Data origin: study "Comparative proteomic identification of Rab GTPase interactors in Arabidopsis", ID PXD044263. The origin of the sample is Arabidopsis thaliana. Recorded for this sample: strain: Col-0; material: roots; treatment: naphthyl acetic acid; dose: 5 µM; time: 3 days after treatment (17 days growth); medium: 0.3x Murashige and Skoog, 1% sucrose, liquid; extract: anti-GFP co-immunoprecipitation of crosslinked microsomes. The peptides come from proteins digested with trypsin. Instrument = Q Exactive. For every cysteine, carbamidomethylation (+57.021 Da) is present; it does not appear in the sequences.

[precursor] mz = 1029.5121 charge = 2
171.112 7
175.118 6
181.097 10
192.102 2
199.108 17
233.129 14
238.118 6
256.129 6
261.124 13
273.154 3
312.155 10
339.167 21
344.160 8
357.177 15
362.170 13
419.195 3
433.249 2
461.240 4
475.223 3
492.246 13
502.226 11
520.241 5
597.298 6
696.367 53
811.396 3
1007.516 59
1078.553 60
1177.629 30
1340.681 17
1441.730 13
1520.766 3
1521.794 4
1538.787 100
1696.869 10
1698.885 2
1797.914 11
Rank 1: YPTGTPTYVAPVDVYSTAR (99%)
Modified residues: none
Chemical formula: C94H140N22O30
Calculated mass: 2057.0106 Da
Matched intensity: 93%
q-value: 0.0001
Observed mass: 2057.010 Da
Peak labels: 171.112 = internal-VA; 175.118 = y1+; 181.097 = internal-PT-H2O; 199.108 = internal-PT; 233.129 = a2+; 238.118 = internal-PTG-H2O; 256.129 = internal-PTG; 261.124 = b2+; 312.155 = internal-PVD; 344.160 = b3-H2O+; 357.177 = internal-PTGT; 362.170 = b3+; 419.195 = b4+; 461.240 = internal-PTYV; 492.246 = a5+; 502.226 = b5-H2O+; 520.241 = b5+; 597.298 = y5+; 696.367 = y6+; 811.396 = y7+; 1007.516 = y9+; 1078.553 = y10+; 1177.629 = y11+; 1340.681 = y12+; 1441.730 = y13+; 1520.766 = y14-H2O+; 1538.787 = y14+; 1696.869 = y16+; 1797.914 = y17+